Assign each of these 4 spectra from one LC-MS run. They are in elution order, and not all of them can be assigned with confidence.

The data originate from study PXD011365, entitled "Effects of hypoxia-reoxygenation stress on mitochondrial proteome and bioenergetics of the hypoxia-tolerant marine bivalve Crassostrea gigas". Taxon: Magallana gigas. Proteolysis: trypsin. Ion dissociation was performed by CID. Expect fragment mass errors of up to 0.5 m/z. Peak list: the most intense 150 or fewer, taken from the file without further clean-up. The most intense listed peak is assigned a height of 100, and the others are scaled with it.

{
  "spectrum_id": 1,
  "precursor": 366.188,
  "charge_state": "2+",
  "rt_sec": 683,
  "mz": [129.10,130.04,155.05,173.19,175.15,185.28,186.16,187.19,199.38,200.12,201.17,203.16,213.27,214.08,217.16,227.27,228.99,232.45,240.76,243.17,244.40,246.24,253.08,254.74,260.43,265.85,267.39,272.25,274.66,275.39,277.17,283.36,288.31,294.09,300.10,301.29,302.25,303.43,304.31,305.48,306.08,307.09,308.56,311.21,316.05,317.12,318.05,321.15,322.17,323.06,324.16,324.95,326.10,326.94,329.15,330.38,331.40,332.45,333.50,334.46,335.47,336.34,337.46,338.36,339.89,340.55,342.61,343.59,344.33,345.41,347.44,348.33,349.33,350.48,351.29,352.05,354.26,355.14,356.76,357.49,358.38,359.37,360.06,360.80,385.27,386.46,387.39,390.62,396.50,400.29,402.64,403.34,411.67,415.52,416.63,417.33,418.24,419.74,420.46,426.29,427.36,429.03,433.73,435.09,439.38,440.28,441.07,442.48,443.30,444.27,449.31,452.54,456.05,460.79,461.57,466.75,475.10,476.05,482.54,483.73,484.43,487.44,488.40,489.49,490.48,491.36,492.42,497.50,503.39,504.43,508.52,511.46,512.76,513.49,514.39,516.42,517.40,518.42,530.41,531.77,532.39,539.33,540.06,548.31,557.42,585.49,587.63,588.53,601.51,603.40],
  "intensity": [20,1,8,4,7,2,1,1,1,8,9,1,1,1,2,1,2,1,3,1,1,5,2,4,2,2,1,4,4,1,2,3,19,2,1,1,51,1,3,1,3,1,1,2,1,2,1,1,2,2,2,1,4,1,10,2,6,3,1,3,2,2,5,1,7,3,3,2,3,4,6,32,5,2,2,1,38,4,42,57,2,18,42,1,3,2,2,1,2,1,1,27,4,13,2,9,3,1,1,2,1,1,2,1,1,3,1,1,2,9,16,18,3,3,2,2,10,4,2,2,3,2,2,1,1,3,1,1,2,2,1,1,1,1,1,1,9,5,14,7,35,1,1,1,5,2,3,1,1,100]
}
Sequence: GAAEDLR, probability 0.90
Chemical formula: C29H50N10O12
Monoisotopic mass: 730.3610 Da
Cleavages seen: 5 of 6
Fragment assignments: y5 603.40 | p-H2O(2+) 357.49 | y5(2+) 302.25 | y4 532.39 | y3 403.34 | b2 129.10 | y2 288.31 | b4 329.15 | b5 444.27 | b3 200.12 | y1 175.15 | b6 557.42 | y3-H2O 385.27

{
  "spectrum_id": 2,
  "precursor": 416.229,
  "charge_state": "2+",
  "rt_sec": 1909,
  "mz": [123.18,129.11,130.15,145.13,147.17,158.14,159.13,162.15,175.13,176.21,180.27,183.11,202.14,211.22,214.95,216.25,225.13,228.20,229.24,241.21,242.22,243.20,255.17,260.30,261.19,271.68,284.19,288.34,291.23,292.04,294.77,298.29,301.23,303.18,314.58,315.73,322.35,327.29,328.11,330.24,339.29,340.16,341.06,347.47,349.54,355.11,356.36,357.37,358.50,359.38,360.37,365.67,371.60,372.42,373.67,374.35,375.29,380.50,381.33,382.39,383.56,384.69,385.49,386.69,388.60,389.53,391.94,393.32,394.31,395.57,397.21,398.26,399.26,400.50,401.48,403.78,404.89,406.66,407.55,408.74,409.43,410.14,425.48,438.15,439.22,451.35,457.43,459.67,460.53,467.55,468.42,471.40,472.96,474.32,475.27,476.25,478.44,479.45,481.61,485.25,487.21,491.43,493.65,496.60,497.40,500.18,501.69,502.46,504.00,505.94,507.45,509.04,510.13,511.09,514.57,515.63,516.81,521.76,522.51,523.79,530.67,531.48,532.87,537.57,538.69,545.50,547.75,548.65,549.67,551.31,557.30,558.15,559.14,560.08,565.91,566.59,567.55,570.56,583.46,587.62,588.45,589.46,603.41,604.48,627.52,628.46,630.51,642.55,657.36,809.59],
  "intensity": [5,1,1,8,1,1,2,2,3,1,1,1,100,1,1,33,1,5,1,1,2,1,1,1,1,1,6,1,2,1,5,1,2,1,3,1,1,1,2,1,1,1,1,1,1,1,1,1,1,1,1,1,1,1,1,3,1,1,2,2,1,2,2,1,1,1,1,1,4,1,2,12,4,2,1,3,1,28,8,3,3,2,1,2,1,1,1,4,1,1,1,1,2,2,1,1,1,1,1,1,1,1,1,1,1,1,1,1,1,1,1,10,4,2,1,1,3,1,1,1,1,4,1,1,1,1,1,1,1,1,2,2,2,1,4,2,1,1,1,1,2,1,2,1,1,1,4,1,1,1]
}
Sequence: no peptide assigned

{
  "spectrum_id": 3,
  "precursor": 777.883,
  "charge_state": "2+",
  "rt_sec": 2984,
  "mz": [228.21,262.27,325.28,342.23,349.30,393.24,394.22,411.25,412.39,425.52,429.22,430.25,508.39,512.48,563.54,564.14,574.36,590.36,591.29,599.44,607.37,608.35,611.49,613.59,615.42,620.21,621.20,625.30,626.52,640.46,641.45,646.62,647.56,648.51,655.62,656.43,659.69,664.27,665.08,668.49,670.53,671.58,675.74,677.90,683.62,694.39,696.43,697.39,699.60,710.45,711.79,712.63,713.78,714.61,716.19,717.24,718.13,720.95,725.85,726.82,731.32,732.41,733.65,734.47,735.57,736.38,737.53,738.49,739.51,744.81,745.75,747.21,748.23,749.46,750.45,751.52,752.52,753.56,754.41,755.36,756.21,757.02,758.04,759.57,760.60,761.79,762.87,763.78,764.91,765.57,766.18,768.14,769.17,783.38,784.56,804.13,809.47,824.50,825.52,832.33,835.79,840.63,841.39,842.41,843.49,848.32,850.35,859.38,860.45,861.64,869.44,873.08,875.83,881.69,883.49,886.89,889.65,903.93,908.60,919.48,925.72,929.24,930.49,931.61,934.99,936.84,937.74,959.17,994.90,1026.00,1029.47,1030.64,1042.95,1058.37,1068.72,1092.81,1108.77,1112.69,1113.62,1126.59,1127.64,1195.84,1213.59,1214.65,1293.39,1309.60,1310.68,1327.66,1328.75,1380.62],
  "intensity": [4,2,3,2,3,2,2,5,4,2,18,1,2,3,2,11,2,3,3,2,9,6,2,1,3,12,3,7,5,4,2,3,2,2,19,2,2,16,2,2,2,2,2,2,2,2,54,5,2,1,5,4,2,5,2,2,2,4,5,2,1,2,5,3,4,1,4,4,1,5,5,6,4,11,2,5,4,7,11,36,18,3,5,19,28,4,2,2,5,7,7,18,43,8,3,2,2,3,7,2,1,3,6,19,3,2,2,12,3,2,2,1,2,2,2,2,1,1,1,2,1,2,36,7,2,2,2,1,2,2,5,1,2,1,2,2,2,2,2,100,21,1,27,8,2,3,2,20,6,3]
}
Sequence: GQRSESTLTMSTTR, probability 0.30; alternatively something unlisted, probability 0.70
Fragment assignments: y10 1126.59 | y6 696.43 | p-H2O(2+) 769.17 | y11 1213.59 | y10+i 1127.64 | b8-NH3 842.41 | b4 429.22 | b8 859.38 | y13(2+) 749.46 | y10(2+) 564.14 | y11(2+) 607.37 | y11+i 1214.65 | b8-H2O 841.39 | y6+i 697.39 | b4-H2O 411.25 | b13 1380.62 | b8+i 860.45 | b8-NH3+i 843.49 | y7 809.47 | b3 342.23 | b4+i 430.25

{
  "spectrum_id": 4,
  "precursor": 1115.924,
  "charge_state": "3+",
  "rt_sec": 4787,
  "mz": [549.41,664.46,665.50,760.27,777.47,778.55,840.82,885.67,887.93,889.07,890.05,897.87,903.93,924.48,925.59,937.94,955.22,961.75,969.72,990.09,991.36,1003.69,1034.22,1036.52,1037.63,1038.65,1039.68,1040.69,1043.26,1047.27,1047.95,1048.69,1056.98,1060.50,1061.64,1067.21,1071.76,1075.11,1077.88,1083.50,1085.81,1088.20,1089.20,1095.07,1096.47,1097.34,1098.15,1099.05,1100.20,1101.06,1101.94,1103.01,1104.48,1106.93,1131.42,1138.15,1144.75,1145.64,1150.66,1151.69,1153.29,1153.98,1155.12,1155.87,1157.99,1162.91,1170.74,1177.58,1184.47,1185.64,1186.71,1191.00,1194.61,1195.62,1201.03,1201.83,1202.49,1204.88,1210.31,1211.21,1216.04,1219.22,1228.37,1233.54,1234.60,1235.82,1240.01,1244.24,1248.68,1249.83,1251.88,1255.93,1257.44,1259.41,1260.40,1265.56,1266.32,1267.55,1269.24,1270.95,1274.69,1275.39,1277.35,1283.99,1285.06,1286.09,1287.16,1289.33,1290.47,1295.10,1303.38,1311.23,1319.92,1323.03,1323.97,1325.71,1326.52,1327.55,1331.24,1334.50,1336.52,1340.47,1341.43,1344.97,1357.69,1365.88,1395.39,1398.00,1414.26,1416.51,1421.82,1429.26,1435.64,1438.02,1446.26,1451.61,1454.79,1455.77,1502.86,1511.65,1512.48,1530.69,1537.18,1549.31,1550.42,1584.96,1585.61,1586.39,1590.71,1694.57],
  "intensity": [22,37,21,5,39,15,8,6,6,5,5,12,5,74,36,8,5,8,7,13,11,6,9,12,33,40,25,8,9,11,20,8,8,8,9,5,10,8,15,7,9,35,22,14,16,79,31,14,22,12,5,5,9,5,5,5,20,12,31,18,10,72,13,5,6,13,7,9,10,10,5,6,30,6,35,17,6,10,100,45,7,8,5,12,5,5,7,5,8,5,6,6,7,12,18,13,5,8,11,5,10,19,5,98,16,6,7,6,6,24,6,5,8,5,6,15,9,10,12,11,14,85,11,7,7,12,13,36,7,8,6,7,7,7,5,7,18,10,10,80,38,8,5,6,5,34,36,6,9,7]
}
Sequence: none found